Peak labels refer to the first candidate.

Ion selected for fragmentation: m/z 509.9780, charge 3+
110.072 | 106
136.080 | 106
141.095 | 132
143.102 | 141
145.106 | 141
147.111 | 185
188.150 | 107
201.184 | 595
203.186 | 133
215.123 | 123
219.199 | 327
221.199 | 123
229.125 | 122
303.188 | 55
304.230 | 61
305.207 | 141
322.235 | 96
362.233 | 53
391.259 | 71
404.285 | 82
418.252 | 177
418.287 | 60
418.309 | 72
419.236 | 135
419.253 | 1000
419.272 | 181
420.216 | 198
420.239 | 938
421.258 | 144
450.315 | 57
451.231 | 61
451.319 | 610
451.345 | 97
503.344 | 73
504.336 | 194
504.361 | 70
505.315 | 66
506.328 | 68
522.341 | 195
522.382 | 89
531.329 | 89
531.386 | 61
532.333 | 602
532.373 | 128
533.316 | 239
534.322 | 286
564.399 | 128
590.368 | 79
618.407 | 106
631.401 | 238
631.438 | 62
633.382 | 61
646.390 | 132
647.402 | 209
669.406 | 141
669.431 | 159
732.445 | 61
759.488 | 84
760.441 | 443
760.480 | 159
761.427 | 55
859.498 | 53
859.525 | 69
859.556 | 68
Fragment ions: 451.319 y1, 669.431 y3, 419.253 b1, 532.333 b2, 631.401 b3, 760.441 b4, 859.525 b5, 391.259 a1, 504.336 a2
Top candidate: [+304.2054]-NLVEVFAK[+304.2054]
Estimated confidence: secure, 99%
Other possibilities: none
Modifications: an iTRAQ 8-plex tag on the N-terminus and an iTRAQ 8-plex tag on K8 | Monoisotopic mass: 1526.9282 Da | Intensity explained: 31% | Bond coverage: 6 of 7 | Stretches of unproven order: F6-A7

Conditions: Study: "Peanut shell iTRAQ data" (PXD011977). The sample derives from Arachis hypogaea. Experimental condition: run type: fraction series; material: shell; extract: high-pH reversed-phase peptide fraction; itraq channels: mixed treatment conditions. The proteins were cleaved with trypsin. Spectra from TripleTOF 5600.